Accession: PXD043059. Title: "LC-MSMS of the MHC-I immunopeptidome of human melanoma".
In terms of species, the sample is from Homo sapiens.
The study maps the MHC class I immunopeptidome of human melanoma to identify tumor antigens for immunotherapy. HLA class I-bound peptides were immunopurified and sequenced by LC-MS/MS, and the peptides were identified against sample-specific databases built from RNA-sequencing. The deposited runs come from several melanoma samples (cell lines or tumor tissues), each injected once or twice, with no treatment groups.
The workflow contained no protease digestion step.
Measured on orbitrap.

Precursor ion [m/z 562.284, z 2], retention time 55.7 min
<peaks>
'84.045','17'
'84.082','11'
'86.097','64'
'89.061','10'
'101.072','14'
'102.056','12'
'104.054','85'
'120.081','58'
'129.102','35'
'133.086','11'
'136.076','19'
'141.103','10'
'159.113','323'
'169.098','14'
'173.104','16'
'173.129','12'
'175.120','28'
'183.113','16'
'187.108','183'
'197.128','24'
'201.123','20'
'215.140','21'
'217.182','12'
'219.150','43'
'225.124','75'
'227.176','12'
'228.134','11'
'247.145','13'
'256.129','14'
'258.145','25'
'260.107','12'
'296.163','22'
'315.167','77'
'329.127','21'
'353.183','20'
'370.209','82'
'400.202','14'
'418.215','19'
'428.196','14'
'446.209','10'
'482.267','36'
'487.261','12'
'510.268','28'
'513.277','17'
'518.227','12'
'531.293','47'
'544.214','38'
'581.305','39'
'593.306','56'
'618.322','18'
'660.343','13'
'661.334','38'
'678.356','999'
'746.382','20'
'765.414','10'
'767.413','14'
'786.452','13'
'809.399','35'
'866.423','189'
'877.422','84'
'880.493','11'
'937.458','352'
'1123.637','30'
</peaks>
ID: SVAGMPATSRF
Estimated confidence: very high, 99%
Other possibilities: none
Mods: none; Share of listed intensity explained: 70%; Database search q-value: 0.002; Source protein: Runt-related transcription factor 3 (RUNX3, Q13761); Protein's organism: Homo sapiens; Precursor neutral mass: 1122.553 Da
Marked peaks: 104.054 [imm(M)]; 120.081 [imm(F)]; 159.113 [a2]; 169.098 [b2-H2O]; 187.108 [b2]; 228.134 [internal VAG]; 258.145 [b3]; 260.107 [internal AGM]; 315.167 [b4]; 418.215 [a5]; 428.196 [b5-H2O]; 446.209 [b5]; 510.268 [y4]; 513.277 [internal PATSR]; 581.305 [y5]; 660.343 [y6-H2O]; 661.334 [y6-NH3]; 678.356 [y6]; 809.399 [y7]; 866.423 [y8]; 937.458 [y9]